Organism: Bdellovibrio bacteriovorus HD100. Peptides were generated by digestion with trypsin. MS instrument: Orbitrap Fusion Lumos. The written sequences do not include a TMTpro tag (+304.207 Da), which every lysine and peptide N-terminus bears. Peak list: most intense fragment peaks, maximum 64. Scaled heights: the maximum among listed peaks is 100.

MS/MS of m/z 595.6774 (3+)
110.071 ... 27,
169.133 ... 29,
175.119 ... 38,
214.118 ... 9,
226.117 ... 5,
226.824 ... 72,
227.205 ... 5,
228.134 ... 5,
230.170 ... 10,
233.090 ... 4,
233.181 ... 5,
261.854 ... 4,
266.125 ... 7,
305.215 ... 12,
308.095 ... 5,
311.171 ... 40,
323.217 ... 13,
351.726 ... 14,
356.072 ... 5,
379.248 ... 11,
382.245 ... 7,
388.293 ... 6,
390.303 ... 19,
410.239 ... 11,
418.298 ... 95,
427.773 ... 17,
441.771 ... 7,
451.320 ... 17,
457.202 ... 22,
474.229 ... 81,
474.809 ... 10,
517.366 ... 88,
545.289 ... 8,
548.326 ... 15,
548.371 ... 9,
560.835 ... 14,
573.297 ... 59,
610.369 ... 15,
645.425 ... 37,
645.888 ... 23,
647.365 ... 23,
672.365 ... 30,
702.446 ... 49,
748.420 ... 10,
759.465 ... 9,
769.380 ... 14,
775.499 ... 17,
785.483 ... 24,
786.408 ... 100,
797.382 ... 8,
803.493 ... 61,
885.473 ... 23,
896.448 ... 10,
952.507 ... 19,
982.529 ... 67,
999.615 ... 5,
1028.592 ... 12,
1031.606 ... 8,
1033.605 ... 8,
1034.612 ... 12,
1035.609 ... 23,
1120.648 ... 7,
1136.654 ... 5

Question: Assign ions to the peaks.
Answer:
| m/z | ion |
|---|---|
| 175.119 | y1 |
| 214.118 | int(VN) |
| 228.134 | int(VQ) |
| 305.215 | whole tag |
| 311.171 | int(PVN) |
| 390.303 | a1 |
| 410.239 | int(PVNV) |
| 418.298 | b1 |
| 457.202 | y4-NH3 |
| 474.229 | y4 |
| 517.366 | b2 |
| 573.297 | y5 |
| 645.425 | b3 |
| 672.365 | y6 |
| 702.446 | b4 |
| 769.380 | y7-NH3 |
| 775.499 | a5 |
| 785.483 | b5-H2O |
| 786.408 | y7 |
| 803.493 | b5 |
| 885.473 | y8 |
| 982.529 | y9 |
| 999.615 | b7 |

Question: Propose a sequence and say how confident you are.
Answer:
- IVQGTPVNVVPSDR, very strong, 99%

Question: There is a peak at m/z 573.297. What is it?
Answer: m/z 573.297 = y5; the last 5 residues (VPSDR), charge 1+.

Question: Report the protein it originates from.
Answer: Large Ala/Glu-rich protein (Bd1169, Q6MNR9), residues 73 to 86.

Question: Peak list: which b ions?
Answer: b1, b2, b3, b4, b5 and b7.

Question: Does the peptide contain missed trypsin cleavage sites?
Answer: Missed sites: 0.